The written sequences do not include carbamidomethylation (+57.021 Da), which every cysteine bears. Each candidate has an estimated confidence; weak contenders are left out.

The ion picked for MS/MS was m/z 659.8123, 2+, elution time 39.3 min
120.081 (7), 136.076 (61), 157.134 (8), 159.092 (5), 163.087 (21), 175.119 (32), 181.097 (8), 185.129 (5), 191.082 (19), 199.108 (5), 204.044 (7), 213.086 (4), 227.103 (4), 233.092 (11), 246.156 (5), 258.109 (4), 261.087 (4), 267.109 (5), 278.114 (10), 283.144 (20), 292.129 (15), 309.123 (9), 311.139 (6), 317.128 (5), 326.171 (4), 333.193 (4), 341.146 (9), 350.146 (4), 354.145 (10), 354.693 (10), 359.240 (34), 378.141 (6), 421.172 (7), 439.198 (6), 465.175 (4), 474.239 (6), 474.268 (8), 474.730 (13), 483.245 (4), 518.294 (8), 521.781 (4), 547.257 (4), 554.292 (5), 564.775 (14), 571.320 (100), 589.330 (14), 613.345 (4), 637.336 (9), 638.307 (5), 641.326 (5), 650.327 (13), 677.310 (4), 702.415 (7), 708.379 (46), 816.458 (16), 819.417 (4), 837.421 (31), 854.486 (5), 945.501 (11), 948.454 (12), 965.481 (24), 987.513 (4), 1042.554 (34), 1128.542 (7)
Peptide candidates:
* (+43.01)-FYQEHPDLAR (confidence 99%)
PTMs: carbamylation on the N-terminus; Elemental formula: C59H83N17O18; Explained intensity: 67%; Backbone bonds with an ion: 9 of 9; Species: Homo sapiens; Precursor neutral mass: 1317.610 Da; Stretches of unproven order: none
Annotation:
120.081 7 immonium F
136.076 61 immonium Y
157.134 8 internal-LA-CO
159.092 5 ?
163.087 21 a1
175.119 32 y1
181.097 8 ?
185.129 5 internal-LA
191.082 19 b1
199.108 5 ?
204.044 7 ?
213.086 4 internal-PD
227.103 4 ?
233.092 11 ?
246.156 5 y2
258.109 4 internal-QE
261.087 4 ?
267.109 5 internal-EH
278.114 10 ?
283.144 20 ?
292.129 15 internal-YQ
309.123 9 ?
311.139 6 ?
317.128 5 ?
326.171 4 internal-PDL
333.193 4 ?
341.146 9 ?
350.146 4 internal-HPD
354.145 10 b2
354.693 10 y6^2
359.240 34 y3
378.141 6 ?
421.172 7 internal-YQE
439.198 6 ?
465.175 4 b3-NH3
474.239 6 y8-H2O^2
474.268 8 y4
474.730 13 y8-NH3^2
483.245 4 y8^2
518.294 8 ?
521.781 4 ?
547.257 4 ?
554.292 5 y5-NH3
564.775 14 y9^2
571.320 100 y5
589.330 14 ?
613.345 4 ?
637.336 9 ?
638.307 5 ?
641.326 5 ?
650.327 13 ?
677.310 4 ?
702.415 7 ?
708.379 46 y6
816.458 16 ?
819.417 4 y7-H2O
837.421 31 y7
854.486 5 ?
945.501 11 ?
948.454 12 y8-NH3
965.481 24 y8
987.513 4 ?
1042.554 34 ?
1128.542 7 y9

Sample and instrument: The sample was obtained from Homo sapiens. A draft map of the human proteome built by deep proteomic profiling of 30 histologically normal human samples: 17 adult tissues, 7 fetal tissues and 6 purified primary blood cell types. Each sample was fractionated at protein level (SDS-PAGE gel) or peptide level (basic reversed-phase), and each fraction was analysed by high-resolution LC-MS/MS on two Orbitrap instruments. Experimental condition: clinical group: histologically normal; time: adult; material: monocytes; extract: basic reversed-phase peptide fractionation; method: basic reversed-phase fractionation, LTQ Orbitrap Elite; fraction: 19. Acquired with HCD fragmentation.